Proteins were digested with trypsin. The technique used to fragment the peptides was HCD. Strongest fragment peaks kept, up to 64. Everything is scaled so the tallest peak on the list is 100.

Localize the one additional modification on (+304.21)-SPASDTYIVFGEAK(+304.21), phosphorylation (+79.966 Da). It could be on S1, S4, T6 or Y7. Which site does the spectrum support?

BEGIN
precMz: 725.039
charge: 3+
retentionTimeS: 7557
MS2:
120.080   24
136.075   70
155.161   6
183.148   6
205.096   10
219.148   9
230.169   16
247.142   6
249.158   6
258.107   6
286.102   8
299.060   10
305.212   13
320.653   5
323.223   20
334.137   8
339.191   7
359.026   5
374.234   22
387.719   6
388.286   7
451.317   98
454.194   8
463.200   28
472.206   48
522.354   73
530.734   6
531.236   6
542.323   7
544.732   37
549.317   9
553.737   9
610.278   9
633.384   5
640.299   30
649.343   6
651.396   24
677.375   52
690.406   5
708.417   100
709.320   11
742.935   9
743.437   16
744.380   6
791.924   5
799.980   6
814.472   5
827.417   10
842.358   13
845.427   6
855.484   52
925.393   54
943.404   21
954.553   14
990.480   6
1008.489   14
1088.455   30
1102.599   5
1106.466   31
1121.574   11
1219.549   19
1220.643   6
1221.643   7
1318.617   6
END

There is a fit between b1 at 472.206 and b3 at 640.299 and S1, and none between b1 at 472.206 and b3 at 640.299 and S4. A fit to b1 at 472.206, b3 at 640.299 and b5 at 842.358 is obtained with S1 and not with T6. For b1 at 472.206, b3 at 640.299 and b6 at 943.404, S1 gives a match and placement on Y7 gives none. Position of the modification: S1. Written out: (+304.21)-S(+79.97)PASDTYIVFGEAK(+304.21).

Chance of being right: 0.99
What each peak is: 451.317 -> y1 +K(+304.21); 522.354 -> y2 +A; 651.396 -> y3 +E; 708.417 -> y4 +G; 855.484 -> y5 +F; 954.553 -> y6 +V; 472.206 -> b1 +(+304.21)-S(+79.97); 640.299 -> b3 +PA; 842.358 -> b5 +SD; 943.404 -> b6 +T; 1106.466 -> b7 +Y; 1219.549 -> b8 +I; 1318.617 -> b9 +V; 633.384 -> y3-H2O; 690.406 -> y4-H2O; 542.323 -> b3-H3PO4; 709.320 -> b4-H2O; 744.380 -> b5-H3PO4; 845.427 -> b6-H3PO4; 925.393 -> b6-H2O; 1008.489 -> b7-H3PO4; 1088.455 -> b7-H2O; 1121.574 -> b8-H3PO4; 1220.643 -> b9-H3PO4; 205.096 -> int. FG; 219.148 -> int. VF-CO; 247.142 -> int. VF; 258.107 -> int. GEA; 334.137 -> int. FGE; 120.080 -> F immonium; 136.075 -> Y immonium; 305.212 -> tag ion; 1221.643 -> b9-H3PO4+i